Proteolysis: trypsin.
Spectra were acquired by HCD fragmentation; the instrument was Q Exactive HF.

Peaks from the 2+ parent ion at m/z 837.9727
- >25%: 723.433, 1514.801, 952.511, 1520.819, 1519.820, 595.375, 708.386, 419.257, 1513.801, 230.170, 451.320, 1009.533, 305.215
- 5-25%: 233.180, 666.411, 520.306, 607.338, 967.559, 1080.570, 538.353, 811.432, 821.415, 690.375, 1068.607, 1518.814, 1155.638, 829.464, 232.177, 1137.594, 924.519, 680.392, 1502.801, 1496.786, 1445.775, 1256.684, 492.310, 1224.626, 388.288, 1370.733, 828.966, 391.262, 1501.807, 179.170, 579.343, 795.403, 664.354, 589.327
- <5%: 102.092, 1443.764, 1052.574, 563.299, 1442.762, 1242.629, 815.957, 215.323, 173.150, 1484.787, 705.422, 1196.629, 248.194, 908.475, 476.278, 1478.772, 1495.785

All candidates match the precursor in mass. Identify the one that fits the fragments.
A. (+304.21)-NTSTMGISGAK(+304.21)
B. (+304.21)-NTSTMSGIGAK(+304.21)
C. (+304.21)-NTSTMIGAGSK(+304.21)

C.

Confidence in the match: high
Assigned peaks: 305.22: intact tag, 391.26: a1, 419.26: b1, 451.32: y1, 492.31: a2, 520.31: b2, 538.35: y2, 579.34: a3, 589.33: b3-H2O, 595.38: y3, 607.34: b3, 666.41: y4, 680.39: a4, 690.38: b4-H2O, 705.42: y5-H2O, 708.39: b4, 723.43: y5, 821.42: b5-H2O, 828.97: prec-H2O 2+, 829.46: prec-NH3 2+, 924.52: a6, 952.51: b6, 967.56: y7, 1009.53: b7, 1052.57: a8, 1068.61: y8, 1080.57: b8, 1137.59: b9, 1155.64: y9, 1196.63: a10, 1224.63: b10, 1256.68: y10